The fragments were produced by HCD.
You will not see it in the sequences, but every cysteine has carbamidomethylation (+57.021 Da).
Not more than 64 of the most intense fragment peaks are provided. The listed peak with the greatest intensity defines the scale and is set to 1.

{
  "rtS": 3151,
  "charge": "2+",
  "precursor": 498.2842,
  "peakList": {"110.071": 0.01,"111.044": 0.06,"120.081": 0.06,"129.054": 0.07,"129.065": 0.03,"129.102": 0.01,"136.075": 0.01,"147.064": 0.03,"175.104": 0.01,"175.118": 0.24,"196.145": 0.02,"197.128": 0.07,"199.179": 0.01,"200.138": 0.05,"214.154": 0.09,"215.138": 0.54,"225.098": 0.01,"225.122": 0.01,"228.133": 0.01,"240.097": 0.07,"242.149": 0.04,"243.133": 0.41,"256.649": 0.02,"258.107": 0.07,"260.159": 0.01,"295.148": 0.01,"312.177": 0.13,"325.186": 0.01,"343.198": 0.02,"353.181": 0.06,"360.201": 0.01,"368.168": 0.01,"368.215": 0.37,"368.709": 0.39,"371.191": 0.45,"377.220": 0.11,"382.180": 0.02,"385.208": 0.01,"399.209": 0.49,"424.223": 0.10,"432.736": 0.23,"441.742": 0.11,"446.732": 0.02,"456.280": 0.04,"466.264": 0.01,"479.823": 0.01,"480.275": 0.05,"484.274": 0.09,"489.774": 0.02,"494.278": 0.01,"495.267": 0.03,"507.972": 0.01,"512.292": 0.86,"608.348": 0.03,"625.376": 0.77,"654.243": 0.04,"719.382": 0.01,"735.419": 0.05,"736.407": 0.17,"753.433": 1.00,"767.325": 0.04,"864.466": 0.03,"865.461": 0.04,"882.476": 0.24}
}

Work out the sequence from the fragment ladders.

The precursor at m/z 498.2842, charge 2+, has a neutral mass of 994.554 Da.

Stepping through the y ions from the C-terminus, beginning from water plus a proton (19.018):
y1 175.118: +156.100 = R
y2 312.177: +137.059 = H
y3 399.209: +87.032 = S
y4 512.292: +113.083 = L/I
y5 625.376: +113.084 = L/I
y6 753.433: +128.057 = Q
y7 882.476: +129.043 = E
Taking the last y ion from MH+ leaves 113.09 = L/I

b ions read from the N-terminal end; the starting point is a proton (1.007):
b2 243.133: +242.126 = a gap that could be E + L/I, or K + N
b3 371.191: +128.058 = Q
b4 484.274: +113.083 = L/I

It matches LEQILSHR, which is 994.556 Da by calculation. The ladders do not distinguish L from I.

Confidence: 99%
Labelled peaks:
imm. H 110.07
y1 175.12
int QI-CO 214.15
a2 215.14
int SH 225.10
b2-H2O 225.12
int EQ-H2O 240.10
int QI 242.15
b2 243.13
y4^2 256.65
int EQ 258.11
y2-NH3 295.15
y2 312.18
a3 343.20
b3-H2O 353.18
y6-H2O^2 368.22
y6-NH3^2 368.71
b3 371.19
y6^2 377.22
y3-NH3 382.18
y3 399.21
y7-H2O^2 432.74
y7^2 441.74
a4 456.28
b4-H2O 466.26
b4 484.27
p-NH3^2 489.77
y4-H2O 494.28
y4-NH3 495.27
y4 512.29
y5-NH3 608.35
y5 625.38
y6-H2O 735.42
y6-NH3 736.41
y6 753.43
y7-H2O 864.47
y7 882.48